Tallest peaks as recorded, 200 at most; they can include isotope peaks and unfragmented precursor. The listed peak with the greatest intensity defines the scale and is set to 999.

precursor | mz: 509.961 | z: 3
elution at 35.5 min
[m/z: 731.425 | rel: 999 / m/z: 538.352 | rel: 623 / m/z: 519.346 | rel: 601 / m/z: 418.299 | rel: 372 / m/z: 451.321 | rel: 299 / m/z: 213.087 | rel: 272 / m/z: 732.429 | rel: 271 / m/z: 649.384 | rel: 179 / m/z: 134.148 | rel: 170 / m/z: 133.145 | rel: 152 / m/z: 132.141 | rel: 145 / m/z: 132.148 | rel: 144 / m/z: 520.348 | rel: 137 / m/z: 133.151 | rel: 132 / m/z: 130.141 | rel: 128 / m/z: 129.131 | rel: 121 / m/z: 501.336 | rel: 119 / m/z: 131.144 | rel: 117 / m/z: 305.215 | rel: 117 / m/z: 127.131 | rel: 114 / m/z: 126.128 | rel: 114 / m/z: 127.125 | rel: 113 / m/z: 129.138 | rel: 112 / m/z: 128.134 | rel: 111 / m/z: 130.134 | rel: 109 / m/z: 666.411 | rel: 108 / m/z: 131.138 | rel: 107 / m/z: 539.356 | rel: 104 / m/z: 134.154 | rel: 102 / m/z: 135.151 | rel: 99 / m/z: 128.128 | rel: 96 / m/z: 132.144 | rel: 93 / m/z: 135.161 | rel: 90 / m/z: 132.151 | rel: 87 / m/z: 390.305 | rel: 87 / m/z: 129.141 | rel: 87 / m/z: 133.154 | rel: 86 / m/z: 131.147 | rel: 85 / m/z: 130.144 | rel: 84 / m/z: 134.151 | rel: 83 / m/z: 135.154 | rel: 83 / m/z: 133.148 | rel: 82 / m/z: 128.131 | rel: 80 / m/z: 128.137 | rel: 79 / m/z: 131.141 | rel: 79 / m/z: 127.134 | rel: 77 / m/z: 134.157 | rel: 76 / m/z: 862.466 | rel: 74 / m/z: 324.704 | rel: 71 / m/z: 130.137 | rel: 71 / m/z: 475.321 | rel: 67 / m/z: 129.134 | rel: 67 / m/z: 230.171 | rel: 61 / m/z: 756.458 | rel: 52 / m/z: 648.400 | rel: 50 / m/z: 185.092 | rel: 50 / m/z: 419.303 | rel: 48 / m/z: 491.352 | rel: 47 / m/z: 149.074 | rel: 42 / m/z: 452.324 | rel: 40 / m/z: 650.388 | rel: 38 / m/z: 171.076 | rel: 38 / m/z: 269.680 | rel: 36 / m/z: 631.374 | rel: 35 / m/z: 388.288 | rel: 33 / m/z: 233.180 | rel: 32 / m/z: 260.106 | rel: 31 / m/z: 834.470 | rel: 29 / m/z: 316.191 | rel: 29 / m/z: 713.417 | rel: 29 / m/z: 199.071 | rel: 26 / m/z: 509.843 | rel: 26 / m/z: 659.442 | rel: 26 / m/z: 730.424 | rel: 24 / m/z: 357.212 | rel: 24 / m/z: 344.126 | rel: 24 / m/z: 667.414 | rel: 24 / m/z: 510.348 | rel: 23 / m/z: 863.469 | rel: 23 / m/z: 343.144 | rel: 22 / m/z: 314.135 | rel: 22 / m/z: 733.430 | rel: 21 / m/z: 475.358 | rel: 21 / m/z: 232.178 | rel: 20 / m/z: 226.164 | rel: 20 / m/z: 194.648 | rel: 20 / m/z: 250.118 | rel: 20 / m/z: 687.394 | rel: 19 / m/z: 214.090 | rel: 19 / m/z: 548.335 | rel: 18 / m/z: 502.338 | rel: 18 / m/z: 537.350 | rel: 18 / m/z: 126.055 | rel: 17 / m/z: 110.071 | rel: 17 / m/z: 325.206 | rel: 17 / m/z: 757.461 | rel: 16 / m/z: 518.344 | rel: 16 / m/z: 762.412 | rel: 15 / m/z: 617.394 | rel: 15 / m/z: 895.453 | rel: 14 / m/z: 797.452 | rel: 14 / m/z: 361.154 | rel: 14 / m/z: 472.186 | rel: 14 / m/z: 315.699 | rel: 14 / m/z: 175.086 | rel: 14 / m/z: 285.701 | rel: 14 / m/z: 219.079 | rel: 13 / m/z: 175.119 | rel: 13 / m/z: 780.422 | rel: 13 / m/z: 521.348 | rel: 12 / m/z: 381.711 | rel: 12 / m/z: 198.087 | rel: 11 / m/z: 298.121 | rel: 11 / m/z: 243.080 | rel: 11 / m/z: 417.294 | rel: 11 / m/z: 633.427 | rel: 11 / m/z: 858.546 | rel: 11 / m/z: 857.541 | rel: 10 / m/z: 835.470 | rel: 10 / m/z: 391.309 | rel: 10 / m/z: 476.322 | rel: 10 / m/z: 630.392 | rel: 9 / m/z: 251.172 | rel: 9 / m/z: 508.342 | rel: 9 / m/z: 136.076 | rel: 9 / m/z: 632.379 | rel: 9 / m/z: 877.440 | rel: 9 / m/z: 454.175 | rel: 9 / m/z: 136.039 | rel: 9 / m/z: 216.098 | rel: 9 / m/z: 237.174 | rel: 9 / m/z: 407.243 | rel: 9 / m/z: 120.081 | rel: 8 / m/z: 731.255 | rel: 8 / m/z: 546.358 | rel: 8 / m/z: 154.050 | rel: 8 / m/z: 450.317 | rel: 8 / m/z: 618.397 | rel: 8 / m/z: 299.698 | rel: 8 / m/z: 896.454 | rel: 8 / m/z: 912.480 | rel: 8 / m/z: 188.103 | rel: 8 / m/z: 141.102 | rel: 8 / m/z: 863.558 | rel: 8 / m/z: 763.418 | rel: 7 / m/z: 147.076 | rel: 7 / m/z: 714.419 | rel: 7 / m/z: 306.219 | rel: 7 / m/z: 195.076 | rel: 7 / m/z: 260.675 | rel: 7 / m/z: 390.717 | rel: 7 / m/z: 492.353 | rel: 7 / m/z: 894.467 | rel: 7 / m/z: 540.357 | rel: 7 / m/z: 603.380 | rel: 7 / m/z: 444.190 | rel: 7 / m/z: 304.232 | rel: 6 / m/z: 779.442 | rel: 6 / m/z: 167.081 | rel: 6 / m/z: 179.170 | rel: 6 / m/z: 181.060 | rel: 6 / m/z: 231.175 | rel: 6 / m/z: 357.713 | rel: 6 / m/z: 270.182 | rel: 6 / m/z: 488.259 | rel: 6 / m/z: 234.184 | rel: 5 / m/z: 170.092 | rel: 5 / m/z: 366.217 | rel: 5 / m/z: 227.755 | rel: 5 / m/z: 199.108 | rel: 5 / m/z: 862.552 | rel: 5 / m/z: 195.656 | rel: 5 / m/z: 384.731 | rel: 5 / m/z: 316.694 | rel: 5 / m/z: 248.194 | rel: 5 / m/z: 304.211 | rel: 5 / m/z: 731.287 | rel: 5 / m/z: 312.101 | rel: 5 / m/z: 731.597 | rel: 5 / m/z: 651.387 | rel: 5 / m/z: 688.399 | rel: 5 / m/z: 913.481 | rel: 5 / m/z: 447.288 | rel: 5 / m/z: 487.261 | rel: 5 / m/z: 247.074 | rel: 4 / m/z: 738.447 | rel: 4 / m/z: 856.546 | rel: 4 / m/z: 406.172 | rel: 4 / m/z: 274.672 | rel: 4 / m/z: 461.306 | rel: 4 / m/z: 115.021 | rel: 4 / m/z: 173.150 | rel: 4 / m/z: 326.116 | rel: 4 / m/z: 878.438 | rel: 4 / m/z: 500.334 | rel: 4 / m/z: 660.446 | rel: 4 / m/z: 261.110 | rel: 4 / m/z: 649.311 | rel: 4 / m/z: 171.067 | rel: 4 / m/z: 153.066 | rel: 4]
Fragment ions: 451.32 is y1 +K[TMTpro], 226.16 is y1(2+), 538.35 is y2 +S, 269.68 is y2(2+), 666.41 is y3 +Q, 797.45 is y4 +M, 912.48 is y5 +D, 418.30 is b1 +[TMTpro]-L, 519.35 is b2 +T, 731.43 is b4 +PD, 862.47 is b5 +M, 260.68 is y2-H2O(2+), 648.40 is y3-H2O, 649.38 is y3-NH3, 324.70 is y3-H2O(2+), 779.44 is y4-H2O, 780.42 is y4-NH3, 390.72 is y4-NH3(2+), 894.47 is y5-H2O, 895.45 is y5-NH3, 501.34 is b2-H2O, 713.42 is b4-H2O, 390.31 is a1, 491.35 is a2, 834.47 is a5, 185.09 is PD-CO internal, 188.10 is QS-CO internal, 198.09 is QS-H2O internal, 199.11 is TP internal, 213.09 is PD internal, 216.10 is QS internal, 219.08 is DM-CO internal, 247.07 is DM internal, 260.11 is MQ internal, 314.14 is TPD internal, 344.13 is PDM internal, 472.19 is PDMQ internal, 305.22 is cleaved tag, 126.13 is reporter, 127.13 is reporter, 127.13 is reporter, 127.13 is reporter, 128.13 is reporter, 128.13 is reporter, 128.13 is reporter, 128.14 is reporter, 129.13 is reporter, 129.13 is reporter, 129.14 is reporter, 129.14 is reporter, 130.13 is reporter, 130.14 is reporter, 130.14 is reporter, 130.14 is reporter, 131.14 is reporter, 131.14 is reporter, 131.14 is reporter, 131.15 is reporter, 132.14 is reporter, 132.14 is reporter, 132.15 is reporter, 132.15 is reporter, 133.15 is reporter, 133.15 is reporter, 133.15 is reporter, 133.15 is reporter, 134.15 is reporter, 134.15 is reporter, 134.15 is reporter, 134.16 is reporter, 135.15 is reporter, 135.15 is reporter, 135.16 is reporter, 214.09 is PD internal isotope, 261.11 is MQ internal isotope, 270.18 is y2(2+) isotope, 306.22 is cleaved tag isotope, 325.21 is y3-H2O(2+) isotope, 391.31 is a1 isotope, 419.30 is b1 isotope, 452.32 is y1 isotope, 492.35 is a2 isotope, 502.34 is b2-H2O isotope, 520.35 is b2 isotope, 521.35 is b2 2nd isotope, 539.36 is y2 isotope, 540.36 is y2 2nd isotope, 650.39 is y3-NH3 isotope, 651.39 is y3-NH3 2nd isotope, 667.41 is y3 isotope, 714.42 is b4-H2O isotope, 732.43 is b4 isotope, 733.43 is b4 2nd isotope, 835.47 is a5 isotope, 863.47 is b5 isotope, 896.45 is y5-NH3 isotope, 913.48 is y5 isotope
Best candidate: [TMTpro]-LTPDMQSK[TMTpro]
Probability: 0.99
Modified residues: a TMTpro tag on the N-terminus and a TMTpro tag on K8
Molecular formula: C54[13C]14H116N12[15N]4O20S
Share of listed intensity explained: 87%
Backbone bonds with an ion: 7 of 7
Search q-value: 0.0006
Species: Homo sapiens
Neutral mass: 1526.861 Da
Order not shown by the fragments: none

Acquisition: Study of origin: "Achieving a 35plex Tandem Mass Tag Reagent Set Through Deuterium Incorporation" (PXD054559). Organism: Homo sapiens. Sample conditions: material: cells. Protease: trypsin. Dissociation method: HCD.